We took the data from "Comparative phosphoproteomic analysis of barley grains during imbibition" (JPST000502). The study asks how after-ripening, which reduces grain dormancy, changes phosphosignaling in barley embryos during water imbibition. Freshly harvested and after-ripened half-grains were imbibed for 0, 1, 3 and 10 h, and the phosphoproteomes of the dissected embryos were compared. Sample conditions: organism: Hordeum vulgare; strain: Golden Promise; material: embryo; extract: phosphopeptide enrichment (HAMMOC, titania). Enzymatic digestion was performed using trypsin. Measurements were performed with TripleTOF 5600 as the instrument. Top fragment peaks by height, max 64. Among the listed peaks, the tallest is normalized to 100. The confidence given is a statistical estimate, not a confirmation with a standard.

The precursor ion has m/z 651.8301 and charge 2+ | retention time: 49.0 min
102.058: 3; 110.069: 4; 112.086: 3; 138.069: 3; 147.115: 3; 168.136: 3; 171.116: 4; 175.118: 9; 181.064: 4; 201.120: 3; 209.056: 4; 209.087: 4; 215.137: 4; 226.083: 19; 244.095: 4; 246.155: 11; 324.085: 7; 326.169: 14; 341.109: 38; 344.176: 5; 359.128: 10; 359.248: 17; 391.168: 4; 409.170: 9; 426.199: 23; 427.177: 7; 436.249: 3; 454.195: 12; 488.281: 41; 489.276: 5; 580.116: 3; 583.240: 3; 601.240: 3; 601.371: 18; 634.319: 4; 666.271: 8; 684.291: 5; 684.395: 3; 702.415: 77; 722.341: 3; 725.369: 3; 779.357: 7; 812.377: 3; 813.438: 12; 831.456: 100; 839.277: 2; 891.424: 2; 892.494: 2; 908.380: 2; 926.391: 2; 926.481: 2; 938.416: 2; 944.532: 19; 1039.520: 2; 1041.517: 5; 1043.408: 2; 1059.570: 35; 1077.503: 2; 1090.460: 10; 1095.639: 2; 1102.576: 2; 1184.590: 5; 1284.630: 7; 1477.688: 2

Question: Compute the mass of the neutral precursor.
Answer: 1301.646 Da. Working: subtract the proton mass 1.00728 from the m/z, then multiply by 2.

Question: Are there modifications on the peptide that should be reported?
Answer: Negative.

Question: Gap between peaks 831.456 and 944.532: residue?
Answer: A difference of 113.076 is observed; it matches leucine or isoleucine (L/I), residue mass 113.084.

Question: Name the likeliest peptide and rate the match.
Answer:
#1 ENDLETIELAR 99%

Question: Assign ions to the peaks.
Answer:
831.456,y(7)
702.415,y(6)
488.281,y(4)
341.109,b(3)-H2O
1059.570,y(9)
944.532,y(8)
226.083,b(2)-H2O
601.371,y(5)
813.438,y(7)-H2O
454.195,b(4)-H2O
246.155,y(2)
175.118,y(1)
684.291,b(6)-H2O
215.137,TI internal
244.095,b(2)
583.240,b(5)-H2O
684.395,y(6)-H2O
601.240,b(5)
112.086,imm(R-NH3)

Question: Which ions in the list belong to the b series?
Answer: b2 and b5.

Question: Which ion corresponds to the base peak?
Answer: m/z: 831.456 | Ion: y(7) | Description: the last 7 residues (ETIELAR), charge 1+